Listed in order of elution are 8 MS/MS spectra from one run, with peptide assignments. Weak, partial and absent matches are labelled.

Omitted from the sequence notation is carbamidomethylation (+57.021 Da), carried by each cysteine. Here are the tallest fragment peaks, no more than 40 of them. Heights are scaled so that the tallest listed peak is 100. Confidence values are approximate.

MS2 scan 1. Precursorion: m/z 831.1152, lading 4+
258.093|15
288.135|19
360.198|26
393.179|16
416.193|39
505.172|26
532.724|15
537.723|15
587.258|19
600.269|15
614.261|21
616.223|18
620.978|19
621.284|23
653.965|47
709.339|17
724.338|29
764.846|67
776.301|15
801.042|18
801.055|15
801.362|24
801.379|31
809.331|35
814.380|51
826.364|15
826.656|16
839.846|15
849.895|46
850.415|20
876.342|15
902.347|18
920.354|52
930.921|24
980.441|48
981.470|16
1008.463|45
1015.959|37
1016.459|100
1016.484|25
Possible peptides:
1. TWQCTDQPCLATCAVYGDGHYLTFDGQR with an M+1 precursor | 0.90
Assignments:
258.093|15 <internal-PC>
288.135|19 <b(2)>
360.198|26 <y(3)>
393.179|16 <unknown>
416.193|39 <b(3)>
505.172|26 <internal-QCTD>
532.724|15 <unknown>
537.723|15 <unknown>
587.258|19 <unknown>
600.269|15 <unknown>
614.261|21 <unknown>
616.223|18 <unknown>
620.978|19 <unknown>
621.284|23 <unknown>
653.965|47 <y(17)+++>
709.339|17 <unknown>
724.338|29 <unknown>
764.846|67 <y(13)++>
776.301|15 <unknown>
801.042|18 <y(21)+++>
801.055|15 <unknown>
801.362|24 <unknown>
801.379|31 <y(21)+++ isotope>
809.331|35 <unknown>
814.380|51 <y(14)++>
826.364|15 <p-H2O++++>
826.656|16 <unknown>
839.846|15 <unknown>
849.895|46 <y(15)++>
850.415|20 <unknown>
876.342|15 <unknown>
902.347|18 <b(7)-H2O>
920.354|52 <b(7)>
930.921|24 <unknown>
980.441|48 <y(17)++>
981.470|16 <y(8)-H2O>
1008.463|45 <unknown>
1015.959|37 <y(18)++>
1016.459|100 <y(18)++ isotope>
1016.484|25 <unknown>

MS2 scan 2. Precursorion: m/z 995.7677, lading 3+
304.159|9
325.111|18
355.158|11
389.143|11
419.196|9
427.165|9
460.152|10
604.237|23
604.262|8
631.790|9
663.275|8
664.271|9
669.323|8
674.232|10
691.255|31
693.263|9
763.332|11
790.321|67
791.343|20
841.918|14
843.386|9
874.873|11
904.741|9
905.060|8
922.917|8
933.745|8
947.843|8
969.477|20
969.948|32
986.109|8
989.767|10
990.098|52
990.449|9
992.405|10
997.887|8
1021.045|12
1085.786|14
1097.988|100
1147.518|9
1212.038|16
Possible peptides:
1. WSCQEVPCPGTCSVLGGAHFSTFDER with an M+1 precursor | 0.60
Assignments:
304.159|9 <y(2)>
325.111|18 <unknown>
355.158|11 <unknown>
389.143|11 <unknown>
419.196|9 <y(3)>
427.165|9 <unknown>
460.152|10 <unknown>
604.237|23 <unknown>
604.262|8 <unknown>
631.790|9 <unknown>
663.275|8 <unknown>
664.271|9 <unknown>
669.323|8 <unknown>
674.232|10 <b(5)-NH3>
691.255|31 <b(5)>
693.263|9 <unknown>
763.332|11 <unknown>
790.321|67 <b(6)>
791.343|20 <unknown>
841.918|14 <unknown>
843.386|9 <unknown>
874.873|11 <unknown>
904.741|9 <unknown>
905.060|8 <unknown>
922.917|8 <unknown>
933.745|8 <unknown>
947.843|8 <unknown>
969.477|20 <unknown>
969.948|32 <unknown>
986.109|8 <unknown>
989.767|10 <p-NH3+++>
990.098|52 <p-NH3+++ isotope>
990.449|9 <unknown>
992.405|10 <unknown>
997.887|8 <unknown>
1021.045|12 <unknown>
1085.786|14 <unknown>
1097.988|100 <y(20)++>
1147.518|9 <y(21)++>
1212.038|16 <y(22)++>

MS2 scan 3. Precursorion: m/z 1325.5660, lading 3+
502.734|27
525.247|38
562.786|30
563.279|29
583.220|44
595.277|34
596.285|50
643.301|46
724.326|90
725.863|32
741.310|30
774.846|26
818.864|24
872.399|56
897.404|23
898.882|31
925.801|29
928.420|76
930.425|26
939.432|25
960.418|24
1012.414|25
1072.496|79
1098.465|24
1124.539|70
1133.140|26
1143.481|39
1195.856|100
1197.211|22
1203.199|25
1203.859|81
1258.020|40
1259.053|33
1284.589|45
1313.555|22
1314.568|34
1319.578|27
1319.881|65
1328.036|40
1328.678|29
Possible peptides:
1. CEVPGGPESDTFAISCETQICSTYCPVGFEYQER with an M+1 precursor | 0.35
2. CEVPGGPESDTFAISCETQ(+0.98)ICSTYCPVGFEYQER | 0.25
The 1 Da shift has two readings: isotope or deamidation.
Assignments for the leading candidate:
502.734|27 <unknown>
525.247|38 <unknown>
562.786|30 <unknown>
563.279|29 <unknown>
583.220|44 <unknown>
595.277|34 <y(4)>
596.285|50 <y(4) isotope>
643.301|46 <unknown>
724.326|90 <y(5)>
725.863|32 <unknown>
741.310|30 <unknown>
774.846|26 <y(12)++>
818.864|24 <unknown>
872.399|56 <unknown>
897.404|23 <unknown>
898.882|31 <unknown>
925.801|29 <unknown>
928.420|76 <y(7)>
930.425|26 <unknown>
939.432|25 <unknown>
960.418|24 <unknown>
1012.414|25 <unknown>
1072.496|79 <unknown>
1098.465|24 <unknown>
1124.539|70 <y(9)>
1133.140|26 <unknown>
1143.481|39 <unknown>
1195.856|100 <y(31)+++>
1197.211|22 <unknown>
1203.199|25 <unknown>
1203.859|81 <unknown>
1258.020|40 <unknown>
1259.053|33 <unknown>
1284.589|45 <y(10)>
1313.555|22 <unknown>
1314.568|34 <unknown>
1319.578|27 <unknown>
1319.881|65 <unknown>
1328.036|40 <unknown>
1328.678|29 <unknown>

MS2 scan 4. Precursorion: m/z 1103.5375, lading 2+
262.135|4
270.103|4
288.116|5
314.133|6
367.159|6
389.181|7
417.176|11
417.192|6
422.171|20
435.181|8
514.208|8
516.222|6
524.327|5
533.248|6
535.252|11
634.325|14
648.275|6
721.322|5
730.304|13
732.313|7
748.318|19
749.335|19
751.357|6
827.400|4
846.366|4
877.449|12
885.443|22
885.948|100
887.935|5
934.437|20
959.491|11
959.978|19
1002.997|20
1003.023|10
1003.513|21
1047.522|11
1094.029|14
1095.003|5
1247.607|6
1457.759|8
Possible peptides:
1. AESFPDTPLQALGQDVICDK with an M+2 precursor | 0.95
Assignments:
262.135|4 <y(2)>
270.103|4 <unknown>
288.116|5 <b(3)>
314.133|6 <internal-PDT>
367.159|6 <unknown>
389.181|7 <unknown>
417.176|11 <b(4)-H2O>
417.192|6 <unknown>
422.171|20 <y(3)>
435.181|8 <b(4)>
514.208|8 <unknown>
516.222|6 <unknown>
524.327|5 <unknown>
533.248|6 <unknown>
535.252|11 <y(4)>
634.325|14 <y(5)>
648.275|6 <unknown>
721.322|5 <unknown>
730.304|13 <b(7)-H2O>
732.313|7 <y(6)-NH3>
748.318|19 <b(7)>
749.335|19 <y(6)>
751.357|6 <unknown>
827.400|4 <unknown>
846.366|4 <unknown>
877.449|12 <unknown>
885.443|22 <y(16)++>
885.948|100 <y(16)++ isotope>
887.935|5 <unknown>
934.437|20 <y(8)>
959.491|11 <unknown>
959.978|19 <unknown>
1002.997|20 <unknown>
1003.023|10 <unknown>
1003.513|21 <unknown>
1047.522|11 <y(9)>
1094.029|14 <p-NH3++>
1095.003|5 <unknown>
1247.607|6 <unknown>
1457.759|8 <unknown>

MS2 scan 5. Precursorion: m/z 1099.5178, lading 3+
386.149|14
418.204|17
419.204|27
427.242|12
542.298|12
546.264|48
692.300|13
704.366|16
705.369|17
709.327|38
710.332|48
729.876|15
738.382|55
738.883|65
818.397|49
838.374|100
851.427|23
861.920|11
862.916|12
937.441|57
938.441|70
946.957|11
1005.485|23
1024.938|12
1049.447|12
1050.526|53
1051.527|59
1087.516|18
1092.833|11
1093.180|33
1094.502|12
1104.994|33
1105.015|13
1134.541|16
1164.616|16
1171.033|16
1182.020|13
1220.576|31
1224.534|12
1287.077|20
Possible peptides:
1. VSTDLGRFEEPLAQGWLTHSCCHRDPAR with an M+1 precursor | 0.35
2. VSTDLGRFEEPLAQ(+0.98)GWLTHSCCHRDPAR | 0.25
The 1 Da shift has two readings: isotope or deamidation.
Assignments for the leading candidate:
386.149|14 <unknown>
418.204|17 <unknown>
419.204|27 <unknown>
427.242|12 <unknown>
542.298|12 <unknown>
546.264|48 <unknown>
692.300|13 <unknown>
704.366|16 <unknown>
705.369|17 <unknown>
709.327|38 <unknown>
710.332|48 <unknown>
729.876|15 <unknown>
738.382|55 <unknown>
738.883|65 <unknown>
818.397|49 <unknown>
838.374|100 <unknown>
851.427|23 <unknown>
861.920|11 <unknown>
862.916|12 <unknown>
937.441|57 <unknown>
938.441|70 <unknown>
946.957|11 <unknown>
1005.485|23 <b(9)>
1024.938|12 <unknown>
1049.447|12 <unknown>
1050.526|53 <unknown>
1051.527|59 <unknown>
1087.516|18 <unknown>
1092.833|11 <unknown>
1093.180|33 <p-H2O+++>
1094.502|12 <unknown>
1104.994|33 <unknown>
1105.015|13 <unknown>
1134.541|16 <b(10)>
1164.616|16 <unknown>
1171.033|16 <unknown>
1182.020|13 <unknown>
1220.576|31 <unknown>
1224.534|12 <unknown>
1287.077|20 <unknown>

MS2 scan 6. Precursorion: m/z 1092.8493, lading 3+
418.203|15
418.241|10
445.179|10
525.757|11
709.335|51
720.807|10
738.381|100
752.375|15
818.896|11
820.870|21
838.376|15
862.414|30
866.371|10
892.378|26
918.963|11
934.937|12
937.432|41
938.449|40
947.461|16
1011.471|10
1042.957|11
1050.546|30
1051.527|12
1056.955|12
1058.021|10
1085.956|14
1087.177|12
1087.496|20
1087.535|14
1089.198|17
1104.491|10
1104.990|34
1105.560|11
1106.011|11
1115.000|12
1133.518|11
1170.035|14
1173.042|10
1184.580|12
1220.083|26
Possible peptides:
1. VLVDNYFCGAEDGLSCPQSIIVEYQQDR with an M+1 precursor | 0.90
Assignments:
418.203|15 <y(3)>
418.241|10 <unknown>
445.179|10 <unknown>
525.757|11 <y(8)++>
709.335|51 <y(5)>
720.807|10 <unknown>
738.381|100 <y(12)++>
752.375|15 <unknown>
818.896|11 <unknown>
820.870|21 <unknown>
838.376|15 <y(6)>
862.414|30 <unknown>
866.371|10 <unknown>
892.378|26 <unknown>
918.963|11 <unknown>
934.937|12 <unknown>
937.432|41 <y(7)>
938.449|40 <y(16)-NH3++>
947.461|16 <unknown>
1011.471|10 <b(8)>
1042.957|11 <unknown>
1050.546|30 <unknown>
1051.527|12 <unknown>
1056.955|12 <unknown>
1058.021|10 <unknown>
1085.956|14 <unknown>
1087.177|12 <unknown>
1087.496|20 <unknown>
1087.535|14 <unknown>
1089.198|17 <unknown>
1104.491|10 <unknown>
1104.990|34 <unknown>
1105.560|11 <unknown>
1106.011|11 <unknown>
1115.000|12 <unknown>
1133.518|11 <unknown>
1170.035|14 <unknown>
1173.042|10 <unknown>
1184.580|12 <unknown>
1220.083|26 <unknown>

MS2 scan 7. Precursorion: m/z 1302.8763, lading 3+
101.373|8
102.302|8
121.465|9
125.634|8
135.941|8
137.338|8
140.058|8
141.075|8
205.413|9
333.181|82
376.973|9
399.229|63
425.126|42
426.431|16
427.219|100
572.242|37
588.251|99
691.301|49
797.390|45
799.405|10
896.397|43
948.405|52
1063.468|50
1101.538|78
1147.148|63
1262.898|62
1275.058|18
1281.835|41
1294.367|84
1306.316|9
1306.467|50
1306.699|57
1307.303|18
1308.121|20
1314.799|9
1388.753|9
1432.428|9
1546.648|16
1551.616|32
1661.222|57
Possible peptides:
1. TPDICPLFCDYYNPQGQCEWHYLPCGAPCMR with an M+1 precursor | 0.25
2. TPDICPLFCDYYN(+0.98)PQGQCEWHYLPCGAPCMR | 0.10
The 1 Da shift has two readings: isotope or deamidation.
Assignments for the leading candidate:
101.373|8 <unknown>
102.302|8 <unknown>
121.465|9 <unknown>
125.634|8 <unknown>
135.941|8 <unknown>
137.338|8 <unknown>
140.058|8 <unknown>
141.075|8 <unknown>
205.413|9 <unknown>
333.181|82 <unknown>
376.973|9 <unknown>
399.229|63 <unknown>
425.126|42 <unknown>
426.431|16 <unknown>
427.219|100 <b(4)>
572.242|37 <unknown>
588.251|99 <unknown>
691.301|49 <y(6)>
797.390|45 <b(7)>
799.405|10 <unknown>
896.397|43 <unknown>
948.405|52 <unknown>
1063.468|50 <unknown>
1101.538|78 <unknown>
1147.148|63 <unknown>
1262.898|62 <unknown>
1275.058|18 <unknown>
1281.835|41 <unknown>
1294.367|84 <unknown>
1306.316|9 <unknown>
1306.467|50 <unknown>
1306.699|57 <unknown>
1307.303|18 <unknown>
1308.121|20 <unknown>
1314.799|9 <unknown>
1388.753|9 <unknown>
1432.428|9 <unknown>
1546.648|16 <unknown>
1551.616|32 <unknown>
1661.222|57 <unknown>

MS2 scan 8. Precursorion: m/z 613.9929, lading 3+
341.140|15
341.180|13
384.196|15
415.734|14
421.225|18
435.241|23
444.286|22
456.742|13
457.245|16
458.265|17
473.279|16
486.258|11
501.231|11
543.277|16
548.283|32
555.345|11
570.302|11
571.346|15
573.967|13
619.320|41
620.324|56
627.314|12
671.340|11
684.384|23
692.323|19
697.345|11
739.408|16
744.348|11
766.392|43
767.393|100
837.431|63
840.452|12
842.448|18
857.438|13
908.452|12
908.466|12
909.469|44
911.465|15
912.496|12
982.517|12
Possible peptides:
1. TISGLVEGTAAAFANTWK with an M+3 precursor | 0.90
Assignments:
341.140|15 <unknown>
341.180|13 <b(4)-H2O>
384.196|15 <unknown>
415.734|14 <unknown>
421.225|18 <unknown>
435.241|23 <unknown>
444.286|22 <unknown>
456.742|13 <unknown>
457.245|16 <unknown>
458.265|17 <unknown>
473.279|16 <unknown>
486.258|11 <unknown>
501.231|11 <unknown>
543.277|16 <unknown>
548.283|32 <y(4)>
555.345|11 <unknown>
570.302|11 <unknown>
571.346|15 <b(6)>
573.967|13 <unknown>
619.320|41 <y(5)>
620.324|56 <y(5) isotope>
627.314|12 <unknown>
671.340|11 <unknown>
684.384|23 <unknown>
692.323|19 <unknown>
697.345|11 <unknown>
739.408|16 <b(8)-H2O>
744.348|11 <unknown>
766.392|43 <y(6)>
767.393|100 <y(6) isotope>
837.431|63 <y(7)>
840.452|12 <b(9)-H2O>
842.448|18 <unknown>
857.438|13 <unknown>
908.452|12 <unknown>
908.466|12 <y(8)>
909.469|44 <y(8) isotope>
911.465|15 <unknown>
912.496|12 <unknown>
982.517|12 <b(11)-H2O>

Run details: Species in the dataset: Homo sapiens and Sus scrofa domesticus. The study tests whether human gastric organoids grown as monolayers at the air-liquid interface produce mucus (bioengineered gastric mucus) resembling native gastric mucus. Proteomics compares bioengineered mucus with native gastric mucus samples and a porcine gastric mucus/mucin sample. Protease for the digest: trypsin. What were the spectra measured on? Bruker Daltonics timsTOF series.